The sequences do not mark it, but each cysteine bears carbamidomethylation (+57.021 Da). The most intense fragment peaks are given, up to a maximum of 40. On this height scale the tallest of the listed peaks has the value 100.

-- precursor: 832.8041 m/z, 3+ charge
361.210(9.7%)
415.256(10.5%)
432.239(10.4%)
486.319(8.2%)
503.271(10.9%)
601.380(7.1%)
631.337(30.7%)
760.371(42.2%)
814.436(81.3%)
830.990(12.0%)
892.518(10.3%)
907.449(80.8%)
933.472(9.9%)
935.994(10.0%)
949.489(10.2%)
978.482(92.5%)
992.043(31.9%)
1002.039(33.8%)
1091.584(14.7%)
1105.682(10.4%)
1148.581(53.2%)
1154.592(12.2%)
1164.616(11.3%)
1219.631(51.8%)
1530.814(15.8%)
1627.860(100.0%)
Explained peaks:
432.239	y_3
503.271	y_4
631.337	y_5
760.371	y_6
907.449	y_7
978.482	y_8
1091.584	y_9
1148.581	y_10
1219.631	y_11
1530.814	y_14
1627.860	y_15
814.436	y_15^2
992.043	y_18^2
Best candidate: GFPLVLNKPPTLAGLAFEQAAWR - 0.99
Formula: C119H182N30O29
Calculated mass: 2495.3689 Da
Intensity explained: 80%
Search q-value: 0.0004
Order taken from the database: G1-V5, L6-K8, P10-L12, A21-R23

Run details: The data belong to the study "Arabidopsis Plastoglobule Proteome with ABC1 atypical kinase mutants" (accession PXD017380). The sample comes from Arabidopsis thaliana. The sample: strain: Col-0; time: 2.5 weeks growth; medium: soil, 16 hour photoperiod. Enzyme: trypsin. Instrument | Q Exactive.